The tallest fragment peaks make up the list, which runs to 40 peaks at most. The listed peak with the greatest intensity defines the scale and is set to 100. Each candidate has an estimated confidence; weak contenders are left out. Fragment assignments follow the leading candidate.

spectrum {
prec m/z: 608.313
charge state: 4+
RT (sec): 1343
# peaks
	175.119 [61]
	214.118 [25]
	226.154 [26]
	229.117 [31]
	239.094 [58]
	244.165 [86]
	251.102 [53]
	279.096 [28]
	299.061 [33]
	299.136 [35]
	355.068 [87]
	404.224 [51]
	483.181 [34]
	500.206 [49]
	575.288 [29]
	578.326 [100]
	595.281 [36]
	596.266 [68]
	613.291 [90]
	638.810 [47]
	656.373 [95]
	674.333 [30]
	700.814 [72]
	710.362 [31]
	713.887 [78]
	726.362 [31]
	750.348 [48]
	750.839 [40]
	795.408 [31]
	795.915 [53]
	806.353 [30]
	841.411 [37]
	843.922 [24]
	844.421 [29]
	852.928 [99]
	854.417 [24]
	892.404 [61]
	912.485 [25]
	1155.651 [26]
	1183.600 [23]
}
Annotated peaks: y2 at 244.165 | y10 at 1155.651 | y10(2+) at 578.326 | y12(2+) at 656.373 | y13(2+) at 713.887 | y14(2+) at 795.408 | y15(2+) at 852.928 | b4 at 500.206 | b5 at 613.291 | b7 at 841.411 | y2-18 at 226.154 | y15-18(2+) at 843.922 | y15-17(2+) at 844.421 | b4-17 at 483.181 | b5-18 at 595.281 | b5-17 at 596.266 | int ID at 229.117 | int DY-28 at 251.102 | int DY at 279.096 | y14(2+) iso1 at 795.915
Best match: QQDQLIDYDGVAEVAQREKPK [fairly high, 90%]
Molecular formula: C104H168N30O37
Calculated mass: 2429.2187 Da
Bond coverage: 8 of 20
Source protein: Serine hydroxymethyltransferase (glyA, Q9A8J6)
Residues: 156-176
Protein's organism: Caulobacter vibrioides
Observed mass: 2429.223 Da
Stretches of unproven order: Q1-Q4, G10-V11, A12-K19, P20-K21

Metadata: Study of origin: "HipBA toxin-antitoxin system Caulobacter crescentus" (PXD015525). Sampled organism(s): Caulobacter vibrioides NA1000. The proteins had been digested by trypsin. Fragmentation was carried out by HCD, with Q Exactive as the instrument.